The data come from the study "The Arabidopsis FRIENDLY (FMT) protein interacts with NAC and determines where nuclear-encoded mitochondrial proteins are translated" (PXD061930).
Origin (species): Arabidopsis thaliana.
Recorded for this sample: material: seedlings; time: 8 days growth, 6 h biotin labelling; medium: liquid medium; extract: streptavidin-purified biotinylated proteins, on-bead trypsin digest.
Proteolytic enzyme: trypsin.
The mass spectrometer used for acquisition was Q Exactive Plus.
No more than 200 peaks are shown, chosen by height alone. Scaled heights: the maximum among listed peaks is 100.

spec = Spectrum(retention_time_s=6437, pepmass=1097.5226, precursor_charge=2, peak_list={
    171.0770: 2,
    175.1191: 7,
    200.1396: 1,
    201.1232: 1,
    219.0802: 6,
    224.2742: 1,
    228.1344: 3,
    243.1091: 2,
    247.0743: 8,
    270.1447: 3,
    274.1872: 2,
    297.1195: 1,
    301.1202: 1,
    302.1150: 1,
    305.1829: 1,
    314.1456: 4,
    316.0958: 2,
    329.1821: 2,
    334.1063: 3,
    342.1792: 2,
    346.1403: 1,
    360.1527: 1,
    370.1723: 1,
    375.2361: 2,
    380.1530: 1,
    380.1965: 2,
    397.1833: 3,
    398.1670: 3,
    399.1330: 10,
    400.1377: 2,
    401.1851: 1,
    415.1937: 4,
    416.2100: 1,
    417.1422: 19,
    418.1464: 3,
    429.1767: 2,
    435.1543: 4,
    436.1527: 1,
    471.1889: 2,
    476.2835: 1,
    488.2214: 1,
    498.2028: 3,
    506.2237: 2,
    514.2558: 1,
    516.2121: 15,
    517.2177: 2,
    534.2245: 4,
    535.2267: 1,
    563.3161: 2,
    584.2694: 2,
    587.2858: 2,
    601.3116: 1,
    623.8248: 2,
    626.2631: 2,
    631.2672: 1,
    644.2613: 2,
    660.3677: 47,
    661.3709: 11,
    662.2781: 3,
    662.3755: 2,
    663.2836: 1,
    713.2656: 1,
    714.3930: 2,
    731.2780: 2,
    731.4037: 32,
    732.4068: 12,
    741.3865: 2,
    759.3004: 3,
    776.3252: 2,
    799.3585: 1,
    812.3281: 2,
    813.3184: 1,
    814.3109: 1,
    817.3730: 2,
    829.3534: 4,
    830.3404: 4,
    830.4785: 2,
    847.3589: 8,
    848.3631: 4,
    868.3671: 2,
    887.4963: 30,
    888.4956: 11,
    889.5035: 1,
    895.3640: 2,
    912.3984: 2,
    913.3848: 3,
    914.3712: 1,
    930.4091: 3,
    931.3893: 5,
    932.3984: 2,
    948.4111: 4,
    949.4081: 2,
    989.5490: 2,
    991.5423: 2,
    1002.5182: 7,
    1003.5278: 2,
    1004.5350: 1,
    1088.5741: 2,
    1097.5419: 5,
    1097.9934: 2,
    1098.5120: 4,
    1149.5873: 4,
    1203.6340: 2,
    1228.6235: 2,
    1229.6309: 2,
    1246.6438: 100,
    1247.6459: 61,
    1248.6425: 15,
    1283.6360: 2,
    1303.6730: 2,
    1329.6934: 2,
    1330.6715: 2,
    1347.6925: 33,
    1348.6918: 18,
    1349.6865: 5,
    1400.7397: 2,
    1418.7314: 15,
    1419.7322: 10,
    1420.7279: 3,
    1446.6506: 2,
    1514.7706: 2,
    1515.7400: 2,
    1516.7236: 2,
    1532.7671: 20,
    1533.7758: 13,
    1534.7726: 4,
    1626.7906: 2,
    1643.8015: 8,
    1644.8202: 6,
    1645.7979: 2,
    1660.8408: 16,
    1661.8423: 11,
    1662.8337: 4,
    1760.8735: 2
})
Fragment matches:
ion	m/z
y1 +R	175.1191
y2 +V	274.1872
y3 +T	375.2361
y4 +T	476.2835
y5 +S	563.3161
y6 +P	660.3677
y7 +A	731.4037
y8 +V	830.4785
y9 +G	887.4963
y10 +N[Deamidated]	1002.5182
y11 +F	1149.5873
y12 +P	1246.6438
y12²⁺	623.8248
y13 +T	1347.6925
y14 +A	1418.7314
y15 +N	1532.7671
y16 +Q	1660.8408
b2 +DM	247.0743
b3 +S	334.1063
b4 +T	435.1543
b5 +V	534.2245
b6 +Q	662.2781
b7 +N	776.3252
b8 +A	847.3589
b9 +T	948.4111
y12-H2O	1228.6235
y13-H2O	1329.6934
y13-NH3	1330.6715
y15-H2O	1514.7706
y15-NH3	1515.7400
y16-NH3	1643.8015
b3-H2O	316.0958
b4-H2O	417.1422
b5-H2O	516.2121
b7-NH3	759.3004
b8-H2O	829.3534
b8-NH3	830.3404
b9-H2O	930.4091
b9-NH3	931.3893
a2	219.0802
int. VQ-CO	200.1396
int. TV	201.1232
int. VQ	228.1344
int. QN	243.1091
int. ATP	270.1447
int. QNA	314.1456
int. TVQ	329.1821
int. VQN	342.1792
int. PFN[Deamidated]	360.1527
int. QNAT	415.1937
int. PFN[Deamidated]GVA	587.2858
b4-H2O 13C	418.1464
b5-H2O 13C	517.2177
b5 13C	535.2267
y6 13C	661.3709
y6 13C2	662.3755
b6 13C	663.2836
y7 13C	732.4068
b8 13C	848.3631
y9 13C	888.4956
y9 13C2	889.5035
b9-NH3 13C	932.3984
b9 13C	949.4081
y10 13C	1003.5278
y10 13C2	1004.5350
y12-H2O 13C	1229.6309
y12 13C	1247.6459
y12 13C2	1248.6425
y13 13C	1348.6918
y13 13C2	1349.6865
y14 13C	1419.7322
y14 13C2	1420.7279
y15 13C	1533.7758
y15 13C2	1534.7726
y16 13C	1661.8423
y16 13C2	1662.8337
Putative IDs:
1. DMSTVQNATPFN[Deamidated]GVAPSTTVR: 0.99
Modifications: deamidation on N12
Elemental formula: C92H148N26O34S
Explained intensity: 85%
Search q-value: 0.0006
Neutral mass: 2193.031 Da